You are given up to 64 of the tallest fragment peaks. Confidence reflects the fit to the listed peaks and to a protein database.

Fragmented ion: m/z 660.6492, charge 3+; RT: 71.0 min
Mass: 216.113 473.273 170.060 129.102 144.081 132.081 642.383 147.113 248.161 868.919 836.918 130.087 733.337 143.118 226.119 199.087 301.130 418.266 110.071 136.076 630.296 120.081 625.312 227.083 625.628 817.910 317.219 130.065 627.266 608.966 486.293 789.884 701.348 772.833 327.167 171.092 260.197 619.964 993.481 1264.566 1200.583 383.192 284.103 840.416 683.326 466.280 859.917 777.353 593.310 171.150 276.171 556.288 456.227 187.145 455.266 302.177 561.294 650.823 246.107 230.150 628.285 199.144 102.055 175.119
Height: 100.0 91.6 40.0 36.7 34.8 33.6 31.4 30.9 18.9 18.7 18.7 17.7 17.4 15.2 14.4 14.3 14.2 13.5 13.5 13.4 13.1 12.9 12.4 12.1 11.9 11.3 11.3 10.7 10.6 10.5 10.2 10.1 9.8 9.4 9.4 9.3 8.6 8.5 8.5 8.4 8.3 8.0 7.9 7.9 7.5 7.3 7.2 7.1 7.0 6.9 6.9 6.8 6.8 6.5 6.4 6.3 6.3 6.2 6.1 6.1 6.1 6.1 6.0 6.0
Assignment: [Carbamidomethyl]-WGTLTDC[Carbamidomethyl]VVM[Oxidation]RDPQTK
Estimated confidence: fair
Explained peaks: y1-H2O (129.102), y1-NH3 (130.087), y1 (147.113), a1 (216.113), y2-H2O (230.150), y2 (248.161), b2 (301.130), PQT internal (327.167), y4-H2O (455.266), y4 (473.273), y12-CH4SO++ (701.348), y12++ (733.337), y13++ (789.884), y15-CH4SO++ (836.918), y14++ (840.416), y15-H2O++ (859.917), y15++ (868.919)

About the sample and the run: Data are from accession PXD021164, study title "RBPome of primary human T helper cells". The sample was sourced from Homo sapiens. Recorded for this sample: material: CD4+ T helper cells (TH0 culture); treatment: UV crosslinking; extract: oligo-dT RNA interactome capture eluate, RNase treated. Protease used: trypsin. Fragmentation was carried out by HCD, with Q Exactive HF as the instrument.